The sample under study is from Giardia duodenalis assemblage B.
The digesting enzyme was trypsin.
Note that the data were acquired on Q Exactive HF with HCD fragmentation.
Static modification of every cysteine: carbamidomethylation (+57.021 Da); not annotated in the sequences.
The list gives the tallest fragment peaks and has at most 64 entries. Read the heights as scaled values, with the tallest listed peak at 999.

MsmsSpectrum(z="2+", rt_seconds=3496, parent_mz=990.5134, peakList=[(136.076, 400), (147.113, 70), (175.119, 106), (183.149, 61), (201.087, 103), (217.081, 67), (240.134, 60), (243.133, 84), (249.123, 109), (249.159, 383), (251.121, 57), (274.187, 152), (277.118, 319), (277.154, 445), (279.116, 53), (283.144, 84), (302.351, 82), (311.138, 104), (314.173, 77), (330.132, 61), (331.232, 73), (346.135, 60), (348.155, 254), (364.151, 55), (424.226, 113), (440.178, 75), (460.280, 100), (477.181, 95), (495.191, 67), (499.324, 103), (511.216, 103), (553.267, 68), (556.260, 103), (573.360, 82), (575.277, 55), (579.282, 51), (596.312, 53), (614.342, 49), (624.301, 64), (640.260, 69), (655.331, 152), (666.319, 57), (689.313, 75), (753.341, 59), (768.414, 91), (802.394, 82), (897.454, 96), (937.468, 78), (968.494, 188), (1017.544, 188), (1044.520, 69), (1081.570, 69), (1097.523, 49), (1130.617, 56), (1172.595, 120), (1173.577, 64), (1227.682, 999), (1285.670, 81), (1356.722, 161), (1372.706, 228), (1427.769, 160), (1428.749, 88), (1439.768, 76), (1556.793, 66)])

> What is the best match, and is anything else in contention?
1) LYFEAEPISEEVIEAIK, high, 99%

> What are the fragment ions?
{"136.076": "imm(Y)", "147.113": "y1", "201.087": "int EA", "217.081": "int SE", "243.133": "int IE", "249.123": "int FE-CO", "249.159": "a2", "277.118": "int FE", "277.154": "b2", "283.144": "int YF-CO", "311.138": "int YF", "314.173": "int IEA", "331.232": "y3", "348.155": "int FEA", "424.226": "b3", "440.178": "int YFE", "460.280": "y4", "511.216": "int YFEA", "553.267": "b4", "556.260": "int PISEE", "573.360": "y5", "614.342": "y11++", "624.301": "b5", "655.331": "int PISEEV", "753.341": "b6", "1017.544": "y9", "1130.617": "y10", "1227.682": "y11", "1356.722": "y12", "1427.769": "y13", "1556.793": "y14"}